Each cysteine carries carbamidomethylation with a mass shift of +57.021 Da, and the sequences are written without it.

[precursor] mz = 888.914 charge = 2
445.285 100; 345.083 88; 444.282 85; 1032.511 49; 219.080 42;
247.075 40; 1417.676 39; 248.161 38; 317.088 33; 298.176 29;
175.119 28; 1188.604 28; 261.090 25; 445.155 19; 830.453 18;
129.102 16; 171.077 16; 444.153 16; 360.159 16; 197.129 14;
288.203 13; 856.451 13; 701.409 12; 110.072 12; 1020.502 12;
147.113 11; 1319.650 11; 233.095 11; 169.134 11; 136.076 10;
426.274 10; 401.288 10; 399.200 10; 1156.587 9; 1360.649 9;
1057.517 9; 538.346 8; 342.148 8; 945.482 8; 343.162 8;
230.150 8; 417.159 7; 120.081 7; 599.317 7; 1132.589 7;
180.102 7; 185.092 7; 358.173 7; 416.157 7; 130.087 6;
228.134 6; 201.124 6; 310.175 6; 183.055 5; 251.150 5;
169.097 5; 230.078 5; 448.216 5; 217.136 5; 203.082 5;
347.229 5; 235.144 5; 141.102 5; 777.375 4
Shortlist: {"DMLGGN(deam)GVSDEYHIIR": "fairly high"}
Chemical formula: C75H117N21O27S | Theoretical neutral mass: 1775.8148 Da | Order not shown by the fragments: D1-M2, G5-N6, G7-V8
Fragment ions: imm(H) at 110.072, imm(Y) at 136.076, y1 at 175.119, a2 at 219.080, internal-LGG at 228.134, internal-GGN(deam) at 230.078, b2 at 247.075, y2 at 288.203, b3-H2O at 342.148, internal-LGGN(deam) at 343.162, b3 at 360.159, y3 at 401.288, y4 at 538.346, y5 at 701.409, y6 at 830.453, y7 at 945.482, y8 at 1032.511, y10 at 1188.604, y12 at 1360.649, y13 at 1417.676

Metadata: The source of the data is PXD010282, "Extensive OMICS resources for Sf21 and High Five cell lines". Organisms in this study: Spodoptera frugiperda and Trichoplusia ni. The sample: strain: Sf21; material: cells; extract: tryptic peptides, high pH reversed-phase prefractionated; method: MaxQuant Andromeda peak list, HCD FTMS. Digested with trypsin. Fragment m/z values are singly charged equivalents where a charge could be assigned, and as recorded otherwise.